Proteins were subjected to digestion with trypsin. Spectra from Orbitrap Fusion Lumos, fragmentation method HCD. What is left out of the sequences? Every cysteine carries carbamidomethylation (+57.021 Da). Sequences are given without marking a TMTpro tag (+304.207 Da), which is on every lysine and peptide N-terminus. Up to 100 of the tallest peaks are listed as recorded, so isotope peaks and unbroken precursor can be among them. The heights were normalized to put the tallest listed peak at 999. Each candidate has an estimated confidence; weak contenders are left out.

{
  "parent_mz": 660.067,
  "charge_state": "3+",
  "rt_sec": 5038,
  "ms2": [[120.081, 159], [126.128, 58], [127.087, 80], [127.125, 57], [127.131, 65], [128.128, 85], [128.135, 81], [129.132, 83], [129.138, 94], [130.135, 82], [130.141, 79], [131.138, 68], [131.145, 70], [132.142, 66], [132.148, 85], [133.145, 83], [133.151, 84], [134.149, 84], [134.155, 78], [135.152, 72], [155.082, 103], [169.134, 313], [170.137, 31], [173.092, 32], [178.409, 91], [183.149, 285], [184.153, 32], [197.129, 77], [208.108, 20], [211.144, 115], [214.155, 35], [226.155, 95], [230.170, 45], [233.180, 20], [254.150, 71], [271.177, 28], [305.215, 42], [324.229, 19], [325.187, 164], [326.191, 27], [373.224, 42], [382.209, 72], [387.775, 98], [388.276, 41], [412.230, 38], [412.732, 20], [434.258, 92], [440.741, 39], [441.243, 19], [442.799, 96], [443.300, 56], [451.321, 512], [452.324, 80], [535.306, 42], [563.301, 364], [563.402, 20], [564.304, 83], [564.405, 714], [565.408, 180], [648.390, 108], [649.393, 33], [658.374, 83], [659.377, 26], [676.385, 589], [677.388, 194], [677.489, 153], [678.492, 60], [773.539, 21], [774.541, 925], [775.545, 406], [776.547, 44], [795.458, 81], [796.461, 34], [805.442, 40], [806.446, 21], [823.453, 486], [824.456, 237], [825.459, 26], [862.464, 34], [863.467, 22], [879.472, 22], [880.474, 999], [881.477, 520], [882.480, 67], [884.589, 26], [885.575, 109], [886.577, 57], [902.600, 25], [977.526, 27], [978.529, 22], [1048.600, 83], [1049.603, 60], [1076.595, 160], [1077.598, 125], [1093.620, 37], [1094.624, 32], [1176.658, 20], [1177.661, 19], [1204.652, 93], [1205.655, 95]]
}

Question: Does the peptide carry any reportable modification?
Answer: The answer is no.

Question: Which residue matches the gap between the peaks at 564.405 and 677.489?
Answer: They sit 113.084 apart, and that matches leucine or isoleucine (L/I) (residue mass 113.084).

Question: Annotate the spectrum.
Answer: 451.321 [y1 +K], 564.405 [y2 +L], 677.489 [y3 +I], 774.541 [y4 +P], 387.775 [y4++], 902.600 [y5 +Q], 434.258 [b1 +E], 563.301 [b2 +E], 676.385 [b3 +I], 823.453 [b4 +F], 880.474 [b5 +G], 977.526 [b6 +P], 1076.595 [b7 +V], 1204.652 [b8 +Q], 885.575 [y5-NH3], 658.374 [b3-H2O], 805.442 [b4-H2O], 862.464 [b5-H2O], 535.306 [a2], 648.390 [a3], 795.458 [a4], 1048.600 [a7], 1176.658 [a8], 127.087 [GP-CO internal], 155.082 [GP internal], 169.134 [PV-CO internal], 183.149 [PI-CO internal], 197.129 [PV internal], 211.144 [PI internal], 254.150 [GPV internal], 324.229 [PIL internal], 325.187 [PVQ internal], 382.209 [GPVQ internal], 120.081 [imm. F], 305.215 [cleaved tag], 126.128 [reporter ion], 127.125 [reporter ion], 127.131 [reporter ion], 128.128 [reporter ion], 128.135 [reporter ion], 129.132 [reporter ion], 129.138 [reporter ion], 130.135 [reporter ion], 130.141 [reporter ion], 131.138 [reporter ion], 131.145 [reporter ion], 132.142 [reporter ion], 132.148 [reporter ion], 133.145 [reporter ion], 133.151 [reporter ion], 134.149 [reporter ion], 134.155 [reporter ion], 135.152 [reporter ion], 170.137 [PV-CO internal M+1], 184.153 [PI-CO internal M+1], 326.191 [PVQ internal M+1], 388.276 [y4++ M+1], 452.324 [y1 M+1], 564.304 [b2 M+1], 565.408 [y2 M+1], 649.393 [a3 M+1], 659.377 [b3-H2O M+1], 677.388 [b3 M+1], 678.492 [y3 M+1], 775.545 [y4 M+1], 776.547 [y4 M+2], 796.461 [a4 M+1], 806.446 [b4-H2O M+1], 824.456 [b4 M+1], 825.459 [b4 M+2], 863.467 [b5-H2O M+1], 881.477 [b5 M+1], 882.480 [b5 M+2], 886.577 [y5-NH3 M+1], 978.529 [b6 M+1], 1049.603 [a7 M+1], 1077.598 [b7 M+1], 1177.661 [a8 M+1], 1205.655 [b8 M+1]

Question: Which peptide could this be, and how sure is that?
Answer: EEIFGPVQPILK (prob. 0.99)

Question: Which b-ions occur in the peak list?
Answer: b1, b2, b3, b4, b5, b6, b7 and b8.